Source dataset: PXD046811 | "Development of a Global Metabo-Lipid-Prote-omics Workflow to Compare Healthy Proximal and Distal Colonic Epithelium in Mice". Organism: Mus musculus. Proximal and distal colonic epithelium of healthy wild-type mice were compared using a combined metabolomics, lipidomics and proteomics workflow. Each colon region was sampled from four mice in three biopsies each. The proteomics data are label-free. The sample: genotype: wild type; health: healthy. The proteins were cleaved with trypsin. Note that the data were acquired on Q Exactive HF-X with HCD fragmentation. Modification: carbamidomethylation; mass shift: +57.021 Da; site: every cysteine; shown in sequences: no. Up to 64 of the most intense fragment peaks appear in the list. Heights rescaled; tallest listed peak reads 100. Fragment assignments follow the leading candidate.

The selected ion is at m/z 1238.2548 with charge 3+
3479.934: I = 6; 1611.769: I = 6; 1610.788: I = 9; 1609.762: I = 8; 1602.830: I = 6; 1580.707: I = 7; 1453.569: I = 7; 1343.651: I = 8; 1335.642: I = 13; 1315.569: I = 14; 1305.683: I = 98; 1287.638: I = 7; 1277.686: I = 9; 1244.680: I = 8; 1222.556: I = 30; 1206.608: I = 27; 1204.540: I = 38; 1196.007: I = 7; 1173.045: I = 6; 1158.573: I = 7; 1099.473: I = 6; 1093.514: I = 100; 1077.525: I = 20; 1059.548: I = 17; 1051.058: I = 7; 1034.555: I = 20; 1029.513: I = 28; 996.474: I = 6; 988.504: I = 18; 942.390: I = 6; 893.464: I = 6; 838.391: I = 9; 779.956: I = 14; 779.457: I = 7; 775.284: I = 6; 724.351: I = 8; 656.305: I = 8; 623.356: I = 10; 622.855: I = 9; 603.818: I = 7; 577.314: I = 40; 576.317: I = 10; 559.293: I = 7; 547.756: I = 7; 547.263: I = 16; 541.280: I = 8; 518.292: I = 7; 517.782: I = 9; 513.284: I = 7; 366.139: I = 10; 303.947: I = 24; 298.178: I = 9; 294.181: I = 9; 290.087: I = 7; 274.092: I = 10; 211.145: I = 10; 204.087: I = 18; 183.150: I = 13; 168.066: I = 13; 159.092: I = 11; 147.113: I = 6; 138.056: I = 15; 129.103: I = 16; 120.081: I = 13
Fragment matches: {"y(9)+": 1093.514, "b(12)+": 1305.683, "y(4)+": 577.314, "y(21)++": 1204.540, "y(10)+": 1222.556, "y(9)-CH4SO+": 1029.513, "b(11)+": 1206.608, "b(9)+": 988.504, "b(10)+": 1059.548, "y(9)++": 547.263, "y(1)-H2O+": 129.103, "imm(F)": 120.081, "y(11)+": 1335.642, "internal PI-CO": 183.150, "imm(W)": 159.092, "internal PI": 211.145, "b(5)+": 576.317, "internal PIS": 298.178, "y(6)+": 838.391, "a(12)+": 1277.686, "y(2)+": 294.181, "internal PISGWN(+0.98)": 656.305, "y(5)+": 724.351, "internal PISGW": 541.280, "y(13)+": 1580.707, "b(11)++": 603.818, "b(5)-NH3+": 559.293, "y(8)+": 996.474, "y(19)++": 1099.473, "y(1)+": 147.113}
Top candidate: KIGYNPDTVAFVPISGWN(+0.98)GDNMLEPSANM(+15.99)PWFK
Estimated confidence: strong, 85%
Share of listed intensity explained: 64%
Cleavages seen: 16 of 32
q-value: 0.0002
Organism: Mus musculus
Residues whose order the peaks leave open: K1-N5, P6-V9, P13-I14, S15-D20, N21-M22, S26-A27, P30-W31